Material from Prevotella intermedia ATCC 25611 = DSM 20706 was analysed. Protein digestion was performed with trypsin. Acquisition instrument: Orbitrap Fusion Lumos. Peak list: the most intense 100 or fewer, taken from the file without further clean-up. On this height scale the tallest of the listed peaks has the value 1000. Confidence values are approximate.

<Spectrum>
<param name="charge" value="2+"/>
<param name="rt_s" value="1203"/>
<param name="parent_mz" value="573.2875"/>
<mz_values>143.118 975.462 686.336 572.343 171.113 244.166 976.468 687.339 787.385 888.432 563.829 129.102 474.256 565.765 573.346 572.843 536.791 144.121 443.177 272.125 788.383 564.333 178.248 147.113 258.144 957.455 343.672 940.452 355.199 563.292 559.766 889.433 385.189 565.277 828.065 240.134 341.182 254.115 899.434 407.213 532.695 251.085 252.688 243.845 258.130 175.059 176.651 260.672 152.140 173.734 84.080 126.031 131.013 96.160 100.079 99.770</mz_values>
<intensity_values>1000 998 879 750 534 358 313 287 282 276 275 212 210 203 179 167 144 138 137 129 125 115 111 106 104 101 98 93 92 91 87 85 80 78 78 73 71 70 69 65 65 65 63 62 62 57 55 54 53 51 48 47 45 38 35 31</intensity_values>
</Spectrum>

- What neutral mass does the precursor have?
  Computed: 1144.560 Da. Method: (m/z − 1.00728) × 2.

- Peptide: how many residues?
  The peptide has 11 residues.

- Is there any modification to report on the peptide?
  The answer is no.

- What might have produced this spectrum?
  AVSTTPDTEPK - 99%

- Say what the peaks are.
  m/z 147.113: y1
m/z 244.166: y2
m/z 474.256: y4
m/z 686.336: y6
m/z 343.672: y6^2+
m/z 787.385: y7
m/z 888.432: y8
m/z 975.462: y9
m/z 171.113: b2
m/z 258.144: b3
m/z 129.102: y1-18
m/z 355.199: y3-18
m/z 385.189: y7-18^2+
m/z 957.455: y9-18
m/z 240.134: b3-18
m/z 341.182: b4-18
m/z 143.118: a2
m/z 443.177: int PDTE
m/z 84.080: Imm-K-17
m/z 144.121: a2 M+1
m/z 687.339: y6 M+1
m/z 788.383: y7 M+1
m/z 889.433: y8 M+1
m/z 976.468: y9 M+1

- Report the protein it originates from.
  Na(+)-translocating NADH-quinone reductase subunit A (nqrA, A0A2M8TJM8), residues 138 to 148.

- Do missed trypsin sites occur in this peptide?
  No missed cleavages.